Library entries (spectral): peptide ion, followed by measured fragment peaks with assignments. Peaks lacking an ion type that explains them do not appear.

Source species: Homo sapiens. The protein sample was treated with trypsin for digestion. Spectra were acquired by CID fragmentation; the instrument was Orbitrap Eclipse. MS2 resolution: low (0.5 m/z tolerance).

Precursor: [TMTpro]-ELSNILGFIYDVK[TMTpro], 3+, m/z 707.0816
1178.64	0.09 = b8
1031.56	0.06 = b7
974.58	0.07 = b6
941.54	0.06 = y5
861.44	0.07 = b5
835.20	0.73 = b12^2+
829.51	0.12 = y4 M+1
828.45	0.32 = y4
810.43	0.06 = y4-H2O
785.57	0.28 = b11^2+
728.04	0.21 = b10^2+
666.42	0.07 = y3 M+1
665.47	0.41 = y3
646.56	1.00 = b9^2+
630.03	0.08 = y8^2+
590.00	0.64 = b8^2+
573.46	0.13 = y7^2+
550.40	0.18 = y2
516.45	0.15 = b7^2+
452.29	0.11 = y1 M+1
451.30	0.71 = y1
Probability: 99%

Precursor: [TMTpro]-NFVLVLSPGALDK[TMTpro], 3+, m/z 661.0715
1078.59	0.21 = b7 M+1
1077.60	0.53 = b7
990.60	0.28 = b6
905.53	0.18 = y6 M+1
904.52	0.54 = y6
877.56	0.19 = b5
807.58	0.12 = y5
778.41	0.15 = b4
750.46	0.08 = y4
708.58	0.49 = y11^2+ or b11^2+
680.40	0.08 = y3 M+1
679.45	0.39 = y3
616.45	0.32 = b9^2+
607.45	0.12 = b9-H2O^2+
578.92	0.12 = b8-H2O^2+
566.32	0.63 = y2 or b2
539.40	1.00 = b7^2+
530.41	0.08 = b7-H2O^2+
495.99	0.85 = b6^2+
452.70	0.84 = y6^2+
451.33	0.38 = y1
Probability: 99%

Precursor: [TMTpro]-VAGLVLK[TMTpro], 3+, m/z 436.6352
745.55	0.11 = b5 M+1
744.52	0.47 = b5
663.46	0.03 = y3
646.44	0.09 = b4 M+1
645.48	0.23 = b4
565.44	0.07 = y2 M+1
564.42	0.41 = y2
532.40	0.03 = b3
452.32	0.10 = y1 M+1
451.32	0.71 = y1
429.34	0.05 = b6^2+
372.83	1.00 = b5^2+
332.28	0.09 = y3^2+
323.35	0.09 = b4^2+
282.78	0.26 = y2^2+
Probability: 99%